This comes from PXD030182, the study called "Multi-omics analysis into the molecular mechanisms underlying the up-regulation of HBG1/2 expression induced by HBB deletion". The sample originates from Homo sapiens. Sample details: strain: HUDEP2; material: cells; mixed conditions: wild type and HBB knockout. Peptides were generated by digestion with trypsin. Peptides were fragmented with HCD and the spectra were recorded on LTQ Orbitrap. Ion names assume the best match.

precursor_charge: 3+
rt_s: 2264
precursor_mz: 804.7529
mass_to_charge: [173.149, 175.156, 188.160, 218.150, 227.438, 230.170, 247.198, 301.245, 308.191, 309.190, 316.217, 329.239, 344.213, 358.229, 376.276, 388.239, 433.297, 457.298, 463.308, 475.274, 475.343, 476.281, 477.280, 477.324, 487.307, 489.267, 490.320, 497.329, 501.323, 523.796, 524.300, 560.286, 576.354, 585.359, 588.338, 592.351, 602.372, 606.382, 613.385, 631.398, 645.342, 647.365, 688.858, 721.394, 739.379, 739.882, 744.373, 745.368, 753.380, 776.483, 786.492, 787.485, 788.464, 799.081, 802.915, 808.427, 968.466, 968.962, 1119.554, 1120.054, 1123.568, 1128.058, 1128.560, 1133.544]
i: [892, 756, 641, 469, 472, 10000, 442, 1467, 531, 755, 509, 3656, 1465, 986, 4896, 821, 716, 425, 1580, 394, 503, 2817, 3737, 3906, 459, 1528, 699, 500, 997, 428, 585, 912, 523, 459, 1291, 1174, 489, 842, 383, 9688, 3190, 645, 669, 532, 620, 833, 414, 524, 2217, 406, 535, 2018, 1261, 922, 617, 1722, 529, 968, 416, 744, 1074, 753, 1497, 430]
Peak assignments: 230.17 is cleaved tag; 316.22 is a1; 344.21 is b1; 376.28 is y1; 477.32 is y2; 523.80 is b5(2+); 560.29 is b3; 592.35 is y3; 645.34 is b7(2+); 688.86 is b8(2+); 721.39 is y4; 744.37 is b9-18(2+); 753.38 is b9(2+); 799.08 is precursor-17(3+); 802.92 is b10(2+); 808.43 is y5; 968.47 is b13(2+); 968.96 is b13(2+)+i; 1123.57 is y8
Best match: [TMT6plex]-NSEK[TMT6plex]EQDSEVSEDTK[TMT6plex] (confident, 99%)
PTMs: a TMT 6/10/11-plex tag on the N-terminus, a TMT 6/10/11-plex tag on K4 and a TMT 6/10/11-plex tag on K15; Calculated mass: 2411.2272 Da; Cleavages seen: 11 of 14; From protein: SWI/SNF complex subunit SMARCC1 (SMARCC1, Q92922); Protein positions: 815-829; Neutral mass: 2411.237 Da; Residues the ladder does not order: S2-E3, K4-E5, Q6-D7